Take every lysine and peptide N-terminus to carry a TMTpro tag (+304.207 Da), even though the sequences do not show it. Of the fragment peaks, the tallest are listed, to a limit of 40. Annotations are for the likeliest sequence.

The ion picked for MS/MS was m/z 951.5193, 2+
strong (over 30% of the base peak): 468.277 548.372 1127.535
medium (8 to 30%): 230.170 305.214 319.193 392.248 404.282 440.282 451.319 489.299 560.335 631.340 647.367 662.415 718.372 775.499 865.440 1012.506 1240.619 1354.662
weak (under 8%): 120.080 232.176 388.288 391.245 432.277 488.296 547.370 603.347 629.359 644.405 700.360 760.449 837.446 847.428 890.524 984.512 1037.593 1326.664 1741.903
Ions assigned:
mz,ion
451.319,y_1 +K
548.372,y_2 +P
662.415,y_3 +N
775.499,y_4 +L
890.524,y_5 +D
1037.593,y_6 +F
468.277,b_1 +Y
631.340,b_2 +Y
718.372,b_3 +S
865.440,b_4 +F
1012.506,b_5 +F
1127.535,b_6 +D
1240.619,b_7 +L
1354.662,b_8 +N
644.405,y_3-18
700.360,b_3-18
847.428,b_4-18
440.282,a_1
603.347,a_2
837.446,a_4
984.512,a_5
1326.664,a_8
120.080,imm F
305.214,cleaved tag
Possible identities: {"YYSFFDLNPK": "99%"}
Chemical formula: C80[13C]14H134N14[15N]4O23; Monoisotopic mass: 1901.0220 Da; Matched intensity: 72%; Bonds covered: 9 of 9; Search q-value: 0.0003; Organism: Mus musculus; Neutral mass: 1901.024 Da

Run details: The sample was sourced from Mus musculus. The sample: strain: C57BL/6J; genotype: wild type; mixed in run: ages 6, 15, 24 and 30 months. The protease used was trypsin. Spectra from Orbitrap Fusion Lumos.